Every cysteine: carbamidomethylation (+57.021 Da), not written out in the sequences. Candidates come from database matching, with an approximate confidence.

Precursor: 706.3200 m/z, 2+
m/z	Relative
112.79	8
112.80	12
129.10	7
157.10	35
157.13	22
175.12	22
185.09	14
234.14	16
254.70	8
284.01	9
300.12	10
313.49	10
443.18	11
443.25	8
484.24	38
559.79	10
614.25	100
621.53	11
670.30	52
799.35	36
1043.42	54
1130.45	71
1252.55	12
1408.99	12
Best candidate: ALPSDEEGESYSK
Confidence in the match: highly likely
Mods: none | Formula: C59H90N14O26 | Matched intensity: 78% | Bonds covered: 7 of 12 | Observed mass: 1410.625 Da | Order not shown by the fragments: A1-L2, E9-Y11, S12-K13
Identified fragments: 234.14 [y2]; 670.30 [y6]; 1043.42 [y9]; 1130.45 [y10]; 614.25 [y11++]; 484.24 [b5]; 799.35 [b8]; 129.10 [y1-H2O]; 157.13 [a2]; 157.10 [PS-CO internal]; 185.09 [PS internal]; 300.12 [PSD internal]

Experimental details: Sample organism: Homo sapiens. Frag. method: HCD.